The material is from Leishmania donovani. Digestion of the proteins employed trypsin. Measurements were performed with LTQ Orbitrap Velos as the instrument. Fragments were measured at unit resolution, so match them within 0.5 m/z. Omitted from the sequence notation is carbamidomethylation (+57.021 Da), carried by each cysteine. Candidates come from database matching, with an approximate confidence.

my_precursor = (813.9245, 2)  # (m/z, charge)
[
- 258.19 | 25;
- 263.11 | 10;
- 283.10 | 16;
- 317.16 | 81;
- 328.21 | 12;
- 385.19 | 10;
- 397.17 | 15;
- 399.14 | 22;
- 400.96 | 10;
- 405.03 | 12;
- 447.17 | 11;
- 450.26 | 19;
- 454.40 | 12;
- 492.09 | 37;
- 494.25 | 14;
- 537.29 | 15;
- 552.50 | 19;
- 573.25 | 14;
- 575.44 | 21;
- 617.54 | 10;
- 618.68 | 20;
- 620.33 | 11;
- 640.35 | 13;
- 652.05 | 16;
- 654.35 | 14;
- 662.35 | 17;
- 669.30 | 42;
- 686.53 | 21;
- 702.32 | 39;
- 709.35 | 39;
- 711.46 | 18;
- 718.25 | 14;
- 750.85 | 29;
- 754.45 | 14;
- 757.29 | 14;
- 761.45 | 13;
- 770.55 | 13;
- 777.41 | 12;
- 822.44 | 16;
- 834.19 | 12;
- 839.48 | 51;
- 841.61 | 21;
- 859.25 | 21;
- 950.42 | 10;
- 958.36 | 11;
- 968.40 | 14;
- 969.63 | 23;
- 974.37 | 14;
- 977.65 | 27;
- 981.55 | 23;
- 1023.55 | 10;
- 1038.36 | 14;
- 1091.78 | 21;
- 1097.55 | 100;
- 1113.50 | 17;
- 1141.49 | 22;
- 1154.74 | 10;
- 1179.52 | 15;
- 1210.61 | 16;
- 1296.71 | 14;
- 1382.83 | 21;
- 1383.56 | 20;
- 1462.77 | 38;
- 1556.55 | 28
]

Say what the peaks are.
317.16 y3 +AVK; 702.32 y7; 839.48 y8 +H; 968.40 y9 +E; 1097.55 y10 +E; 1210.61 y11 +I; 757.29 y14 2+ +DST; 822.44 y8-NH3; 950.42 y9-H2O; 1462.77 b14-H2O; 399.14 b4-H2O or y4-NH3

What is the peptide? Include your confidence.
LDSTIEEHQGTVAVK
Confidence: high, 99%

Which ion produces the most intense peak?
At m/z 1097.55 the ion is y10, which denotes the last 10 residues (EEHQGTVAVK), charge 1+.

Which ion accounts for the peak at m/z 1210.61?
The ion y11 gives the peak at m/z 1210.61; it corresponds to the last 11 residues (IEEHQGTVAVK), charge 1+.